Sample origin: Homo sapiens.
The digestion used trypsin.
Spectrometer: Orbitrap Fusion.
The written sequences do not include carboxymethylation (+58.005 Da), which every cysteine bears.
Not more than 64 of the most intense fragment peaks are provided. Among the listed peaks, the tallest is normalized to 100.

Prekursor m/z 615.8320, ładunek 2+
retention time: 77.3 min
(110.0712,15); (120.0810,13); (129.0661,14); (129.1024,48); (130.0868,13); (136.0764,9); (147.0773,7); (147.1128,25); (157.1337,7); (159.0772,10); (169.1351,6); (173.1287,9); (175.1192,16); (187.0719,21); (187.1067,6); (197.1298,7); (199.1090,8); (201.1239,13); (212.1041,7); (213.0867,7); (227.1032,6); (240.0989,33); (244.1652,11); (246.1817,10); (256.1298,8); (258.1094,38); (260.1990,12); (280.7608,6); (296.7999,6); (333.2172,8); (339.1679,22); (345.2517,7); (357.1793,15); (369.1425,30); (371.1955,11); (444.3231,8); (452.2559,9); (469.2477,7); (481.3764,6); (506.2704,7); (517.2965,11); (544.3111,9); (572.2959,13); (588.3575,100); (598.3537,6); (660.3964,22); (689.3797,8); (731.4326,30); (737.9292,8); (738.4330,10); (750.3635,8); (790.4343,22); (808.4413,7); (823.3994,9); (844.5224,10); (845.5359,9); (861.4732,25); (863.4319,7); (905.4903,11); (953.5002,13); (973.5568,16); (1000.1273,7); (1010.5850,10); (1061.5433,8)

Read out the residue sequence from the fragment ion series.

At charge 2+, a precursor m/z of 615.8320 gives a neutral mass of 1229.649 Da.

y ladder, read from the C-terminal end, beginning with water plus a proton (19.018):
y1 147.1128: +128.0950 = K
y2 246.1817: +99.0689 = V
y3 345.2517: +99.0700 = V
y4 444.3231: +99.0714 = V
y6 660.3964: +216.0733 = a mass that would fit D + T, or E + S
y7 731.4326: +71.0362 = A
y8 844.5224: +113.0898 = L/I
y9 973.5568: +129.0344 = E
Beyond the last y ion, up to the whole peptide (MH+): 257.10 = a mass that would fit A + W, or E + Q

These singly charged ions give only part of the sequence: [gap 257.10]ELA[gap 216.0733]VVVK. L = Leu or Ile.

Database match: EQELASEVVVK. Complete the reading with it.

The gap of 257.10 is EQ, calculated 257.101.
The gap of 216.0733 is SE, calculated 216.075.
Whole peptide: calculated 1229.650 Da, measured 1229.649.

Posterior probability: 0.99
Assigned peaks: 147.1128 -> y1+ | 246.1817 -> y2+ | 345.2517 -> y3+ | 444.3231 -> y4+ | 660.3964 -> y6+ | 731.4326 -> y7+ | 844.5224 -> y8+ | 973.5568 -> y9+ | 258.1094 -> b2+ | 129.1024 -> y1-H2O+ | 130.0868 -> y1-NH3+ | 240.0989 -> b2-H2O+ | 369.1425 -> b3-H2O+ | 371.1955 -> int QEL